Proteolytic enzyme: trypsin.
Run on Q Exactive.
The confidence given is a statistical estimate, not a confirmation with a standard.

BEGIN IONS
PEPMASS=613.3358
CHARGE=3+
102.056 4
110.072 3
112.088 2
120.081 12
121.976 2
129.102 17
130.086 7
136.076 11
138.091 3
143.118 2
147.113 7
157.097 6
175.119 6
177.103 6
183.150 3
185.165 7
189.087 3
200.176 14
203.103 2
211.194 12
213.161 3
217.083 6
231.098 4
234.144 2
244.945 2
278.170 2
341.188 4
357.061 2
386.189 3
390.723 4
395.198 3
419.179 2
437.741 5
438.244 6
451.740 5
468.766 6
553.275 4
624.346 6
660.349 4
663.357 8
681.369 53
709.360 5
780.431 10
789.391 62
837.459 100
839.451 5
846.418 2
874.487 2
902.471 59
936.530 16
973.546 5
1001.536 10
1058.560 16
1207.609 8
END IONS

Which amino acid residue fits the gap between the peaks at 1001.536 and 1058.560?
Measured gap 57.024 versus residue mass 57.021: a match to glycine (G).

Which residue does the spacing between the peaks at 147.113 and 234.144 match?
That is a gap of 87.031, so it matches serine (S) (residue mass 87.032).

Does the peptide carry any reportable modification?
No modification to report.

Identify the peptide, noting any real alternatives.
GFERGLELVGVGYRASK [99%]

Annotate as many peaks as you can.
imm E 102.056
imm R-NH3 112.088
imm F 120.081
y1-H2O+ 129.102
y1-NH3+ 130.086
imm Y 136.076
y1+ 147.113
int(VG) 157.097
a2+ 177.103
int(LV-CO) 185.165
int(LV) 213.161
y2+ 234.144
y6++ 341.188
b7-H2O++ 386.189
y7++ 390.723
b7++ 395.198
b8++ 451.740
y9++ 468.766
y5+ 624.346
b6+ 660.349
y6-H2O+ 663.357
y6+ 681.369
y7+ 780.431
b7+ 789.391
y8+ 837.459
b8+ 902.471
y9+ 936.530
a9+ 973.546
b9+ 1001.536
b10+ 1058.560